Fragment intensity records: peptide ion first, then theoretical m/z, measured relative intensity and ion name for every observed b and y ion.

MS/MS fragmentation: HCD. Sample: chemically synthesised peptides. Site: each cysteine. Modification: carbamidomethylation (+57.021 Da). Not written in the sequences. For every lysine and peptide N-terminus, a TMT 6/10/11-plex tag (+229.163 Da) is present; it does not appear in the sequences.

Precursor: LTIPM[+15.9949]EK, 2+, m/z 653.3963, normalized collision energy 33
[
557.386 100.0 b3,
444.302 76.8 b2,
343.254 63.6 b1,
749.406 46.5 y4,
376.276 28.3 y1,
505.318 11.1 y2,
375.207 8.1 y4(2+),
963.538 8.1 y6,
862.491 4.0 y5,
652.354 2.0 y3,
930.517 2.0 b6
]

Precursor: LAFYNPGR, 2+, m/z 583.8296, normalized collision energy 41
[
175.119 100.0 y1,
561.360 93.6 b3,
414.291 84.0 b2,
343.254 78.7 b1,
329.193 58.5 y3,
824.405 42.6 y7,
724.423 41.5 b4,
838.466 36.2 b5,
753.368 14.9 y6,
443.236 12.8 y4,
606.299 11.7 y5,
232.140 4.3 y2
]

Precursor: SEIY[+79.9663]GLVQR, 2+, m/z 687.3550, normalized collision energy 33
[
175.119 100.0 y1,
972.464 73.0 b6,
1071.532 56.0 b7,
303.178 54.0 y2,
446.245 50.0 b2,
1199.591 43.0 b8,
317.202 39.0 b1,
859.380 39.0 b5,
928.465 25.0 y7,
402.246 21.0 y3,
559.329 21.0 b3,
802.359 14.0 b4,
815.381 13.0 y6,
572.352 12.0 y5,
1057.508 7.0 y8,
515.330 6.0 y4
]

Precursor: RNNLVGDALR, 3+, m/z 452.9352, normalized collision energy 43
[
499.783 100.0 b7(2+),
175.119 96.0 y1,
359.240 78.0 y3,
307.682 46.0 b3(2+),
531.289 41.0 y5,
630.357 19.0 y6,
364.224 18.0 b4(2+),
193.639 14.0 b1(2+),
250.661 13.0 b2(2+),
442.269 11.0 b6(2+),
413.758 9.0 b5(2+),
288.203 7.0 y2,
535.301 6.0 b8(2+),
614.357 6.0 b3,
998.558 6.0 b7,
474.267 5.0 y4,
386.271 4.0 b1,
743.441 4.0 y7,
727.441 3.0 b4,
591.843 2.0 b9(2+),
857.484 2.0 y8,
971.527 2.0 y9
]

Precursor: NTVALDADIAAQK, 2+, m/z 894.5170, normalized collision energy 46
[
445.261 100.0 b2,
344.213 88.0 b1,
544.329 61.0 b3,
615.366 50.0 b4,
376.276 35.0 y1,
843.477 21.0 b6,
1029.541 20.0 b8,
504.334 17.0 y2,
575.371 16.0 y3,
646.409 11.0 y4,
728.450 10.0 b5,
759.493 5.0 y5,
914.514 3.0 b7,
945.557 2.0 y7,
874.520 1.0 y6,
1142.625 1.0 b9
]

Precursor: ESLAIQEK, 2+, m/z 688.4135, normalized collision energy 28
[
633.377 100.0 y3,
630.366 99.0 b4,
376.276 91.0 y1,
359.213 87.0 b1,
743.450 81.0 b5,
746.461 74.0 y4,
559.329 67.0 b3,
817.498 67.0 y5,
1017.614 55.0 y7,
446.245 48.0 b2,
505.318 46.0 y2,
1000.551 39.0 b7,
871.509 33.0 b6,
930.582 23.0 y6
]

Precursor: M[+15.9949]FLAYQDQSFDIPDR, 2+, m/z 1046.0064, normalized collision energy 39
[
500.283 100.0 y4,
175.119 59.0 y1,
387.199 36.0 y3,
977.469 15.0 y8,
377.206 11.0 b1,
524.274 5.0 b2,
637.358 5.0 b3,
708.395 5.0 b4,
615.310 4.0 y5,
1383.618 4.0 y11,
1454.655 4.0 y12,
290.146 3.0 y2,
849.410 3.0 y7,
1092.496 3.0 y9,
762.378 2.0 y6,
871.459 2.0 b5,
1220.554 2.0 y10,
1567.739 1.0 y13
]

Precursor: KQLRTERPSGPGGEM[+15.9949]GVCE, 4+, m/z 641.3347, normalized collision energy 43
[
651.374 100.0 b14(3+),
308.091 74.0 y2,
608.360 22.0 b13(3+),
148.060 19.0 y1,
719.393 17.0 b16(3+),
700.386 12.0 b15(3+),
607.885 6.0 b6(2+),
685.935 5.0 b7(2+),
589.353 4.0 b12(3+),
976.558 4.0 b14(2+),
492.840 3.0 b4(2+),
537.995 3.0 b10(3+),
294.218 2.0 b1(2+),
358.247 2.0 b2(2+),
414.789 2.0 b3(2+),
457.626 2.0 b7(3+),
752.416 2.0 b17(3+),
912.036 2.0 b13(2+),
518.988 1.0 b9(3+),
543.363 1.0 b5(2+),
587.428 1.0 b1,
806.488 1.0 b10(2+),
1078.586 1.0 b16(2+)
]

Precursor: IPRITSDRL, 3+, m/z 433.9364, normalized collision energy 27
[
506.803 100.0 b7(2+),
298.708 39.0 b3(2+),
288.203 38.0 y2,
591.310 34.0 y5,
343.254 27.0 b1,
490.262 23.0 y4,
704.394 17.0 y6,
479.277 16.0 y8(2+),
132.102 11.0 y1,
449.290 6.0 b6(2+),
403.230 5.0 y3,
405.774 5.0 b5(2+),
296.158 4.0 y5(2+),
355.250 3.0 b4(2+),
352.701 1.0 y6(2+)
]